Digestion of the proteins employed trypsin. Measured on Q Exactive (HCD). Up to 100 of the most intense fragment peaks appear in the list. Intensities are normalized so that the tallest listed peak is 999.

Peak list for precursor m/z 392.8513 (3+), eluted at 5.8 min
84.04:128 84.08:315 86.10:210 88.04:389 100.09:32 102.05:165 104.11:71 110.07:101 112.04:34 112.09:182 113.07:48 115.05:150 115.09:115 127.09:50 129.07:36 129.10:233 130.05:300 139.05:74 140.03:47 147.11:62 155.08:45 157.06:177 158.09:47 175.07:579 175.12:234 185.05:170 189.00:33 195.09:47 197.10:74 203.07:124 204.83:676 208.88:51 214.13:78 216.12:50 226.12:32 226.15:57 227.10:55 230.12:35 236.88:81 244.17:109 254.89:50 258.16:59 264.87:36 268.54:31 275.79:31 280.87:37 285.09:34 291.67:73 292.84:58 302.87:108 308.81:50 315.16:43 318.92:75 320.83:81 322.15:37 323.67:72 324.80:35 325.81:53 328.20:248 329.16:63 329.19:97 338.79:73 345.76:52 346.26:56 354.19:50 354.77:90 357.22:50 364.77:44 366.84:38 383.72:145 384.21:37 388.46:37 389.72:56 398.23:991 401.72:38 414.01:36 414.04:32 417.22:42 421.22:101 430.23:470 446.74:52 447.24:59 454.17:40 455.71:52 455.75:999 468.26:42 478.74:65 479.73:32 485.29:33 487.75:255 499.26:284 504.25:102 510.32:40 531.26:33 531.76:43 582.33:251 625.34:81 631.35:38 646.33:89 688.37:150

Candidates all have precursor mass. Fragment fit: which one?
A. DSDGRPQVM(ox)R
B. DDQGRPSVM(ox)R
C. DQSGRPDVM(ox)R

A, i.e. DSDGRPQVM(ox)R. Matching the b and y ions to the spectrum gives 10 for A, 4 for B and 4 for C.

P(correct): 0.99
Fragment annotation: {"Imm-Q-NH3": 84.04, "a1": 88.04, "Imm-R-NH3": 112.09, "y1-NH3": 158.09, "a2": 175.07, "y1": 175.12, "b2-H2O": 185.05, "b2": 203.07, "y2-CH4SO": 258.16, "y5-CH4SO++": 291.67, "y5-NH3++": 315.16, "y2": 322.15, "y5++": 323.67, "int DGR": 329.16, "y3-CH4SO": 357.22, "y7-CH4SO++": 398.23, "y6++": 401.72, "y3": 421.22, "y7++": 430.23, "y8-CH4SO++": 455.75, "y8-H2O++": 478.74, "y4-CH4SO": 485.29, "y8++": 487.75, "y9-CH4SO++": 499.26, "y9++": 531.26, "y9++ M+1": 531.76, "y5-CH4SO": 582.33, "y5": 646.33}